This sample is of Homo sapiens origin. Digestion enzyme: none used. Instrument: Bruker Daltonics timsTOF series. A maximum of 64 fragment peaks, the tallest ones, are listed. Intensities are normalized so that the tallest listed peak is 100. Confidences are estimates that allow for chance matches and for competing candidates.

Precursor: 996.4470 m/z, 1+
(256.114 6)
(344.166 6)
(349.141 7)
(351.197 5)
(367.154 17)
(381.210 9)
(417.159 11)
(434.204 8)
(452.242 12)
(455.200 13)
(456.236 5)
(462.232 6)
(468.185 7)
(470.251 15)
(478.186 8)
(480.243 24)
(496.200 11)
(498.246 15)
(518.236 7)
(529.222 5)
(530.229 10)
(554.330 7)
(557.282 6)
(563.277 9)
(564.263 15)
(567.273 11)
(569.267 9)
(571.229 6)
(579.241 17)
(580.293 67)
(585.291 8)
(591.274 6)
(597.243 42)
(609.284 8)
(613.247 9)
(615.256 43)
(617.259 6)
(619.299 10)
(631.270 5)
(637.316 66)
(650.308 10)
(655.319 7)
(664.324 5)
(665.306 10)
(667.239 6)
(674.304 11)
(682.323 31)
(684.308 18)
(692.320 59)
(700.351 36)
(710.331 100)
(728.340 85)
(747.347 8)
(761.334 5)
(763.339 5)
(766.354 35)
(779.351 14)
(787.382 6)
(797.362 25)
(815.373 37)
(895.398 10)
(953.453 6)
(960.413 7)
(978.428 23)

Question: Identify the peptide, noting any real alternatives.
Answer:
1) TEEGPTLSY [99%]

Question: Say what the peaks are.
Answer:
- 417.16: b4+
- 496.20: b5-H2O+
- 580.29: y5+
- 597.24: b6-H2O+
- 615.26: b6+
- 619.30: y6-H2O+
- 637.32: y6+
- 700.35: a7+
- 710.33: b7-H2O+
- 728.34: b7+
- 766.35: y7+
- 787.38: a8+
- 797.36: b8-H2O+
- 815.37: b8+
- 895.40: y8+
- 978.43: parent-H2O+

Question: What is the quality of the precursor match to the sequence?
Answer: From the calculated m/z, 996.4520, an error of -5.1 ppm follows.

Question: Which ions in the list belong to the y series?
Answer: y5, y6, y7 and y8.

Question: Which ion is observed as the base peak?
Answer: m/z 710.331 is assigned as b7-H2O+, that is, the first 7 residues (TEEGPTL), charge 1+ after loss of water.

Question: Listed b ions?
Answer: b4, b6, b7 and b8.